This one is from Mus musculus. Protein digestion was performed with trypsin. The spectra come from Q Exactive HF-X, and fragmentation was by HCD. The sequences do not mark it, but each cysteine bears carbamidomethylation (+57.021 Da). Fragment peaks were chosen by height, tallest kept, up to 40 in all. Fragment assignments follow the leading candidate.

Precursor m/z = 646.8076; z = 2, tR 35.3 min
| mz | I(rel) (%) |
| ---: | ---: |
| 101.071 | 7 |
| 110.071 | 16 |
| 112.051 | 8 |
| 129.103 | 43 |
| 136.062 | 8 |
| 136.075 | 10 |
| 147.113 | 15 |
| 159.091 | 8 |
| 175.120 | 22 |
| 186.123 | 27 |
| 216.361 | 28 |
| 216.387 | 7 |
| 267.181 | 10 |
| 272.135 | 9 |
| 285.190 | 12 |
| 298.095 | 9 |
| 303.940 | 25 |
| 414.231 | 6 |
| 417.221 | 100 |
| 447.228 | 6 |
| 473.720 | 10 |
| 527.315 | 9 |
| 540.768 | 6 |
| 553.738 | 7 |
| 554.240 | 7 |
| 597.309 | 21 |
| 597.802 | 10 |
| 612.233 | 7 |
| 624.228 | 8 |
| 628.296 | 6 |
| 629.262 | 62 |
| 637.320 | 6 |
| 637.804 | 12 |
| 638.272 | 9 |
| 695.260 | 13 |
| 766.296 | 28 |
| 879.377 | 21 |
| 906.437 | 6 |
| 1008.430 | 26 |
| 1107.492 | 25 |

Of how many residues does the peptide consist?
Number of residues: 11.

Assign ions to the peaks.
* 175.120 = y1
* 186.123 = b2
* 267.181 = b3-H2O
* 285.190 = b3
* 414.231 = b4
* 527.315 = b5
* 554.240 = y9(2+)
* 624.228 = y4
* 637.804 = prec-H2O(2+)
* 695.260 = y5
* 766.296 = y6
* 879.377 = y7
* 1008.430 = y8
* 1107.492 = y9

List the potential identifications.
GKVELAAECCR - secure

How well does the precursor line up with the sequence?
The deviation from the calculated m/z of 646.8079 is -0.5 ppm.

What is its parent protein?
Rho guanine nucleotide exchange factor 1 (Arhgef1, Q61210), residues 585 to 595.

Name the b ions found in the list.
b2, b3, b4 and b5.

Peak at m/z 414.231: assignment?
m/z 414.231, ion b4, the first 4 residues (GKVE), charge 1+.